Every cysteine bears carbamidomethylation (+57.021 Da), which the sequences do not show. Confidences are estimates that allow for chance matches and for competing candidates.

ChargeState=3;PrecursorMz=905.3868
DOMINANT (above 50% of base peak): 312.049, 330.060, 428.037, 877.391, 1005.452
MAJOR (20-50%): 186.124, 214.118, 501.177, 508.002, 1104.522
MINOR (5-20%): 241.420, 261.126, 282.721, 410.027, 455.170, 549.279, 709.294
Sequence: NVGSFDNSDENVGSGMVGAPACGDVMK
Probability: 60%
Precursor neutral mass: 2713.139 Da
Identified fragments:
- 877.391: y8
- 1005.452: y10
- 501.177: int(PACGD)
- 186.124: a2
- 214.118: b2
- 1104.522: y11
- 709.294: y6
- 549.279: y5
- 261.126: y2-NH3

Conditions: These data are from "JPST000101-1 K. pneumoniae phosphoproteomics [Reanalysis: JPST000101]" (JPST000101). In terms of species, the sample is from Klebsiella pneumoniae. Conditions of this sample: extract: phosphopeptide enrichment. Protease for the digest: trypsin. Measurements were performed with TripleTOF 5600 as the instrument.